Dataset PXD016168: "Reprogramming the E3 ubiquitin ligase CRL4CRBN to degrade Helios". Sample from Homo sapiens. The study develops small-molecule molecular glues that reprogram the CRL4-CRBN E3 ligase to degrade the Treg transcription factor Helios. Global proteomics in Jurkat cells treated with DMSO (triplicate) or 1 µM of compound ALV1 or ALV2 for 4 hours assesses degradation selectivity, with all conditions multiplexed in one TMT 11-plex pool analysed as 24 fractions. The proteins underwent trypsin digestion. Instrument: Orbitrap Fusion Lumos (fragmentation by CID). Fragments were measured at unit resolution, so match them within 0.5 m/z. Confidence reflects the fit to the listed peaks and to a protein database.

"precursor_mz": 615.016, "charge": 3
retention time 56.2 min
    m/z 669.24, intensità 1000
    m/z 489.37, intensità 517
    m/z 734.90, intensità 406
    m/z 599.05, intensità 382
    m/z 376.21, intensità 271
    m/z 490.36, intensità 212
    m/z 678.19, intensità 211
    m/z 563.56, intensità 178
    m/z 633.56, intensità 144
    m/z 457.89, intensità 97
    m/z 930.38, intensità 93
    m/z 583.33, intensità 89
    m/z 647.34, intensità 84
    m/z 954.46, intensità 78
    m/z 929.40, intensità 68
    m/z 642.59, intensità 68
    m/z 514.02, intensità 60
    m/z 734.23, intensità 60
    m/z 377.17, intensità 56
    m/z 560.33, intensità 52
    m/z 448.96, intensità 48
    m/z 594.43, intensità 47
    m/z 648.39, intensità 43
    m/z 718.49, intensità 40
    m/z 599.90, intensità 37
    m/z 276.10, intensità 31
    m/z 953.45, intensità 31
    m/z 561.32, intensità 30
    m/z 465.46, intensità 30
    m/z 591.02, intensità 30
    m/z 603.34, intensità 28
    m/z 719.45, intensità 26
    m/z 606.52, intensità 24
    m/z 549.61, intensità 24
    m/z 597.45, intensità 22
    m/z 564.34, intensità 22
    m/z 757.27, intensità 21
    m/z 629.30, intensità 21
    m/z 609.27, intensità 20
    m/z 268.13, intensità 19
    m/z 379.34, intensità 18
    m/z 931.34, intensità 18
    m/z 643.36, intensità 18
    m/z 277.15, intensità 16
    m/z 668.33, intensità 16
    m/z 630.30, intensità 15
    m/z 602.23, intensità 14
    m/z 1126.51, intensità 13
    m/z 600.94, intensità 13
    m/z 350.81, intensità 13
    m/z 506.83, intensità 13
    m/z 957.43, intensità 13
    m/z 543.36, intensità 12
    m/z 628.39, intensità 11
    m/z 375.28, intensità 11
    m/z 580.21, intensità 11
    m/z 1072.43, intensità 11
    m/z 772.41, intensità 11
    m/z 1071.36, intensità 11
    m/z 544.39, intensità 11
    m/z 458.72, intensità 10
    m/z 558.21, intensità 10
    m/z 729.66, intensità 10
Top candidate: [TMT6plex]-EAQAQGDPVASAIK[TMT6plex] (secure, 99%)
Mods: a TMT 6/10/11-plex tag on the N-terminus and a TMT 6/10/11-plex tag on K14; Elemental formula: C74[13C]8H137N19[15N]2O26; Theoretical neutral mass: 1842.0253 Da; Explained intensity: 68%; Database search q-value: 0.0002; Protein: Ribosome quality control complex subunit NEMF (NEMF, O60524); Protein positions: 384-397; Order taken from the database: E1-A4, G6-D7, P8-V9
Annotation:
| m/z | ion |
|---|---|
| 376.21 | y1 |
| 377.17 | y1+i |
| 457.89 | y7(2+) |
| 489.37 | y2 |
| 490.36 | y2+i |
| 560.33 | y3 |
| 563.56 | b9(2+) |
| 599.05 | b10(2+) |
| 629.30 | b4 |
| 633.56 | b11-18(2+) |
| 647.34 | y4 |
| 648.39 | y4+i |
| 669.24 | b12-18(2+) |
| 678.19 | b12(2+) |
| 718.49 | y5 |
| 757.27 | b5 |
| 929.40 | b7 |